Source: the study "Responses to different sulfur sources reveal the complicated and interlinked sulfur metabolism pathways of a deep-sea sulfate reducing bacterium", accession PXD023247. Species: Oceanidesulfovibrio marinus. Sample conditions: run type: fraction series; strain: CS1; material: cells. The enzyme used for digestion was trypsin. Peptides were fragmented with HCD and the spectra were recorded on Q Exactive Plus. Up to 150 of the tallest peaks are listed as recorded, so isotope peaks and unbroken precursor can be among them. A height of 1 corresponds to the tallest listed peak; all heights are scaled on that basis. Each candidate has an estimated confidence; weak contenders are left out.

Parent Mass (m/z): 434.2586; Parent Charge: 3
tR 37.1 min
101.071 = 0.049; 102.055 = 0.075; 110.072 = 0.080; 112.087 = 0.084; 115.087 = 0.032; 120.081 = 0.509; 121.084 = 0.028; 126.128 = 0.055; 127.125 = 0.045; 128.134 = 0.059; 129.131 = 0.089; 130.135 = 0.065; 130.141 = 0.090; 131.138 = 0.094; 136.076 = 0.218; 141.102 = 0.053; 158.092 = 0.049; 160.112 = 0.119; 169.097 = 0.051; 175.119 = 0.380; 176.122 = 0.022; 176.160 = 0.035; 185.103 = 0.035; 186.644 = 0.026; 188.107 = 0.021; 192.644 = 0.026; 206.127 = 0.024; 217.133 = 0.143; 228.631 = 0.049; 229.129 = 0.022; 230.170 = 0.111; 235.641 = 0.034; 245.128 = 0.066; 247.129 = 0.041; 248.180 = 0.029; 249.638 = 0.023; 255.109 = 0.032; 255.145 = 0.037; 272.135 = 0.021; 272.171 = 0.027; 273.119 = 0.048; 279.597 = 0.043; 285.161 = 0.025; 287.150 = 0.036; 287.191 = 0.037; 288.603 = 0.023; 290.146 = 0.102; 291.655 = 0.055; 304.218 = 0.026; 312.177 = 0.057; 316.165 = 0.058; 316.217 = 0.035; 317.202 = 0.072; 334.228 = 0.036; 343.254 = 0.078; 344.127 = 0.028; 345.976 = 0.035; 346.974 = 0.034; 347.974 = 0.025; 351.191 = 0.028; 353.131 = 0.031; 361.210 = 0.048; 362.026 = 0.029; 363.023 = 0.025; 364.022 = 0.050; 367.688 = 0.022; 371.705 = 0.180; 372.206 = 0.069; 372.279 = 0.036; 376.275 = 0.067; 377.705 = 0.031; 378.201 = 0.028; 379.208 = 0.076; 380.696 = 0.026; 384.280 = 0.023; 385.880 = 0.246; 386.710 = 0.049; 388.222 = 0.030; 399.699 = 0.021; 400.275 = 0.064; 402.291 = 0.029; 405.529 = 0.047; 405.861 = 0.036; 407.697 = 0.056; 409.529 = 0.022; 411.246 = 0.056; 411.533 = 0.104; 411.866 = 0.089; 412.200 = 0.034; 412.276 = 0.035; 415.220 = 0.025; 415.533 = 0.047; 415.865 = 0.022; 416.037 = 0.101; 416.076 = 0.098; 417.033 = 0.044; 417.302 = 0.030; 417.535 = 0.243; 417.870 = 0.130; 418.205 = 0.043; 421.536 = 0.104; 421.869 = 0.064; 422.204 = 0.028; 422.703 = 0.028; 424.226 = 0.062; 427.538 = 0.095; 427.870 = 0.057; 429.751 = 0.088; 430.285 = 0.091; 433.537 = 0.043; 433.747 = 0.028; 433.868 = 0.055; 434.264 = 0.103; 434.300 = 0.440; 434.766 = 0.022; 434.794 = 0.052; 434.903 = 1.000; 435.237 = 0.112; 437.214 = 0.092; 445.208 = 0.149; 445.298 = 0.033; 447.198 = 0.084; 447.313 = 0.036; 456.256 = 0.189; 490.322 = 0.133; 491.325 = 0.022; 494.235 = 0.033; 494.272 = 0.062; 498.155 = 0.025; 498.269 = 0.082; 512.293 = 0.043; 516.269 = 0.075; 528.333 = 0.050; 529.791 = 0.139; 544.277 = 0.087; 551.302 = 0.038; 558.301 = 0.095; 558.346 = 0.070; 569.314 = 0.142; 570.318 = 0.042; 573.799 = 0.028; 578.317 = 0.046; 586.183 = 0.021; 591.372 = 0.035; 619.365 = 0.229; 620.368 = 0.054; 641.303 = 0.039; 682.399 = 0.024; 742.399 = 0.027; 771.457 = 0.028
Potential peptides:
- [TMT6plex]-LFELGTVHR (99%)
Modifications: a TMT 6/10/11-plex tag on the N-terminus; Precursor error: +2.9 ppm; Cleavages seen: 8 of 8; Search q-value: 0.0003; Source protein: Threonine--tRNA ligase (thrS, A0ABX6NJM7); Organism: Oceanidesulfovibrio marinus; Residues whose order the peaks leave open: none
Fragment assignments:
m/z 102.055: immonium E
m/z 110.072: immonium H
m/z 112.087: immonium R-17
m/z 120.081: immonium F
m/z 121.084: immonium F iso1
m/z 126.128: tag reporter
m/z 127.125: tag reporter
m/z 128.134: tag reporter
m/z 129.131: tag reporter
m/z 130.135: tag reporter
m/z 130.141: tag reporter
m/z 131.138: tag reporter
m/z 158.092: y1-17
m/z 175.119: y1
m/z 176.122: y1 iso1
m/z 206.127: y3^2
m/z 230.170: tag ion
m/z 285.161: y5^2
m/z 312.177: y2
m/z 343.254: b1
m/z 411.246: y3
m/z 490.322: b2
m/z 491.325: b2 iso1
m/z 512.293: y4
m/z 551.302: y5-18
m/z 569.314: y5
m/z 570.318: y5 iso1
m/z 591.372: a3
m/z 619.365: b3
m/z 620.368: b3 iso1
m/z 682.399: y6
m/z 771.457: b5-18